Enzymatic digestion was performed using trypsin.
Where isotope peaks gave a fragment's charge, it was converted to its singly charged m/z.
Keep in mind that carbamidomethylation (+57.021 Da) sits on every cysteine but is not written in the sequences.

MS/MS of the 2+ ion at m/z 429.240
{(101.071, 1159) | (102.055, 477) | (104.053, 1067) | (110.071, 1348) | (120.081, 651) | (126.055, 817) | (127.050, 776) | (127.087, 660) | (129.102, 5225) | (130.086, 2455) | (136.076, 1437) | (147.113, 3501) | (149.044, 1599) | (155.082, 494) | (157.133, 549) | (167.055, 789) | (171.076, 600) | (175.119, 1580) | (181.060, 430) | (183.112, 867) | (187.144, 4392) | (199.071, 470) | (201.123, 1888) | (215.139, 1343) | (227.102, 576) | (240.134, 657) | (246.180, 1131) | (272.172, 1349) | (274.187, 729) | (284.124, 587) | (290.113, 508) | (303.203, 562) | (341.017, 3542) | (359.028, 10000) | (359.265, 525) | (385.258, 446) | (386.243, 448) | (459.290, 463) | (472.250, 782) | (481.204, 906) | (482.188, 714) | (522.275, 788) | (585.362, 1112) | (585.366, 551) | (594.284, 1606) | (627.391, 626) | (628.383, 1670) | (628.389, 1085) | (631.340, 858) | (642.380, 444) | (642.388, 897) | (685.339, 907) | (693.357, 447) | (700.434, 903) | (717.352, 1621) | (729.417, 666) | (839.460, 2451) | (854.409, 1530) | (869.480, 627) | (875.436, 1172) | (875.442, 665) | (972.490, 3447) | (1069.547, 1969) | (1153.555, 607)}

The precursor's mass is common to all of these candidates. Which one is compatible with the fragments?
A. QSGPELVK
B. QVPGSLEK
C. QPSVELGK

A

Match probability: 0.99
Marked peaks: y1-H2O (129.102) | y1 (147.113) | y1-NH3 (130.086) | b6-H2O (594.284) | a1 (101.071) | y2 (246.180) | y5 (585.362) | b5-H2O (481.204) | b5-NH3 (482.188) | y7 (729.417) | y3 (359.265) | imm. E (102.055) | b2-NH3 (199.071) | b7-H2O (693.357) | y6 (642.380)